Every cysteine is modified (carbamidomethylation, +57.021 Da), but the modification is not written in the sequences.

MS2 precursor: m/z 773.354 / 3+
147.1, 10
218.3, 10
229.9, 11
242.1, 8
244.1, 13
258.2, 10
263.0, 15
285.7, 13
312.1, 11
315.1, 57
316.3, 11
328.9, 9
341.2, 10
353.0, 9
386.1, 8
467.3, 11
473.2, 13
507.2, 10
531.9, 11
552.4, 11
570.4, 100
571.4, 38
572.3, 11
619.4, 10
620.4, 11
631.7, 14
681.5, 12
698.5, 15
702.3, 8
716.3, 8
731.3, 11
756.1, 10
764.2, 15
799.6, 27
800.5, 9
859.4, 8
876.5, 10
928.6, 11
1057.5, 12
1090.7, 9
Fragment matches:
ion	m/z
y1	147.1
y2	218.3
y3	315.1
y4	386.1
y6	570.4
y6++	285.7
y7	698.5
y8	799.6
y9	928.6
y10	1057.5
b2	263.0
b5	619.4
b8	876.5
b10++	531.9
b12++	631.7
y6-H2O	552.4
b8-NH3	859.4
y5 or b4-NH3	473.2
y6 isotope	571.4
y8 isotope	800.5
Possible peptides:
* FDLNEGAEGEQAEETQPSAPAK (prob. 0.99)
Modified residues: none
Theoretical neutral mass: 2317.0346 Da
Bonds covered: 13 of 21
Precursor neutral mass: 2317.040 Da

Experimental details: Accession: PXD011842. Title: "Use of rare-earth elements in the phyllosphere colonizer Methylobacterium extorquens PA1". Taxon: Methylorubrum extorquens PA1. Cleaved with trypsin. These are HCD spectra acquired on Orbitrap Fusion. Expect fragment mass errors of up to 0.5 m/z.